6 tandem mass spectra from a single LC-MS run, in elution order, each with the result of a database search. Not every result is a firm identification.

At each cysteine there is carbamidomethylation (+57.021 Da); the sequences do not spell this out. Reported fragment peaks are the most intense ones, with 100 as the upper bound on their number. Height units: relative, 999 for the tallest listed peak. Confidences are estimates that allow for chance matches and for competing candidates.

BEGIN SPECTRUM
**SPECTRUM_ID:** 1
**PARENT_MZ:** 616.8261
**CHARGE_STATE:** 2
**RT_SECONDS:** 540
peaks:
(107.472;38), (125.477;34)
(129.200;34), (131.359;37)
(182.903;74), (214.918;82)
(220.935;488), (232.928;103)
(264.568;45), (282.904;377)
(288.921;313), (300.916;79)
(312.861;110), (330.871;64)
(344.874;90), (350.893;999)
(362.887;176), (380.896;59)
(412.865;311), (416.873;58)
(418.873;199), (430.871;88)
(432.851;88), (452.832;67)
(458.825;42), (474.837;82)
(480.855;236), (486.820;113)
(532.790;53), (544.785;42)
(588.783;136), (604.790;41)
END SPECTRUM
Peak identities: nothing assigned
Putative IDs: not identified

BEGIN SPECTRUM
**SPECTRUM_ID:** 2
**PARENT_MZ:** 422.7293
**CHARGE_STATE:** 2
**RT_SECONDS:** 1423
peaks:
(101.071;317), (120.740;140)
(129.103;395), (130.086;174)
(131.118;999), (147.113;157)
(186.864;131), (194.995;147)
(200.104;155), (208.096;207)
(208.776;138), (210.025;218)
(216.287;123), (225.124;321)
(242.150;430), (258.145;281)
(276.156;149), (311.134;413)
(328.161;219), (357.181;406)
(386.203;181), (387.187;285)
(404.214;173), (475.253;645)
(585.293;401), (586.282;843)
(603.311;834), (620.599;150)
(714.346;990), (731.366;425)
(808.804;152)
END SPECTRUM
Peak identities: 714.346: y6-NH3, 586.282: y5-NH3, 603.311: y5, 475.253: y4, 242.150: b2, 731.366: y6, 357.181: y6-H2O(2+), 129.103: y1-H2O, 225.124: b2-NH3, 101.071: imm. Q, 387.187: y3-NH3, 258.145: y2-H2O, 328.161: internal QQA, 386.203: y3-H2O, 130.086: y1-NH3, 404.214: y3, 147.113: y1, 200.104: internal QA, 276.156: y2
Putative IDs:
- LQQAQEK (99%)
Error: -1.2 ppm; Order not fixed by the main ion series: none

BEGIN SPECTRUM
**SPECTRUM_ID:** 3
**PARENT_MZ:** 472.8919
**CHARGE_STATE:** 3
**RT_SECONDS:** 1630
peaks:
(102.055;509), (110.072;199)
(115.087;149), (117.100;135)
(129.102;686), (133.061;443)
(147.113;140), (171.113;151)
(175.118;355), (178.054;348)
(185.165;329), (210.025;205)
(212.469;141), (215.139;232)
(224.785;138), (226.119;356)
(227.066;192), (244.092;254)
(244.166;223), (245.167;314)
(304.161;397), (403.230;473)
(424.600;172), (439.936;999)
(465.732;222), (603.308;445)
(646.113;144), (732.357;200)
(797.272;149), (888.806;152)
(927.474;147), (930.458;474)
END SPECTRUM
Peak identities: 102.055: imm. E, 930.458: y8, 403.230: y3, 603.308: y5, 304.161: y2, 175.118: y1, 244.092: b2, 465.732: y8(2+), 732.357: y6, 227.066: b2-NH3
Putative IDs:
- DQDKPTEEAVER (99%)
Error: +0.7 ppm; Order not fixed by the main ion series: D1-Q2, D3-K4, P5-T6, E8-A9

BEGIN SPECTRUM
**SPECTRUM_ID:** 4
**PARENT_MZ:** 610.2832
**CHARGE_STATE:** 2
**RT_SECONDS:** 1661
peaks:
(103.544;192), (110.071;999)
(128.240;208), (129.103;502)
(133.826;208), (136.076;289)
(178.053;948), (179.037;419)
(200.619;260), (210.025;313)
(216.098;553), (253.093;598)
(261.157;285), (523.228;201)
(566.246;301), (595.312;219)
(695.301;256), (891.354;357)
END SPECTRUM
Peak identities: 110.071: imm. H, 253.093: b2, 129.103: y1-H2O, 566.246: b5, 136.076: imm. Y, 261.157: y2, 695.301: b6
Putative IDs:
- HDEAIETYNK (85%)
Error: +0.1 ppm; Order not fixed by the main ion series: H1-D2, E3-I5, T7-Y8, N9-K10

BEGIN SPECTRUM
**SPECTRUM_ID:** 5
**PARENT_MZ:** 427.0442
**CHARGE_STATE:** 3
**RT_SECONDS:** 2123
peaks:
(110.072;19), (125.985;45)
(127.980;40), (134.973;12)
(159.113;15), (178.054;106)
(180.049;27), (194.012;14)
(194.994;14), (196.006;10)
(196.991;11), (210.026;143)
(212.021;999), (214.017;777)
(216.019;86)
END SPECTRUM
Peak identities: nothing assigned
Putative IDs: unidentified

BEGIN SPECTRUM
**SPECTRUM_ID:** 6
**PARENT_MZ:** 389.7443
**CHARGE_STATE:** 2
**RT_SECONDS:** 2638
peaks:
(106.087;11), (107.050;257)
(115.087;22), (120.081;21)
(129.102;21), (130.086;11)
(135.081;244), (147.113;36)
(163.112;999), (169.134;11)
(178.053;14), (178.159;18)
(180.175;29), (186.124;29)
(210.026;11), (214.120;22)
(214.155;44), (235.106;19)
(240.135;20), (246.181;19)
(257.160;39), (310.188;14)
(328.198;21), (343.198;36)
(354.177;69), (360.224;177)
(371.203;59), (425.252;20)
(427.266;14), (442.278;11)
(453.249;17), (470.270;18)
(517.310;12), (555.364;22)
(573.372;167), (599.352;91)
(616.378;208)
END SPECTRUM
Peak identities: nothing assigned
Putative IDs: not identified

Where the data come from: enzyme=trypsin. Fragment spectra were generated by HCD and measured on Q Exactive.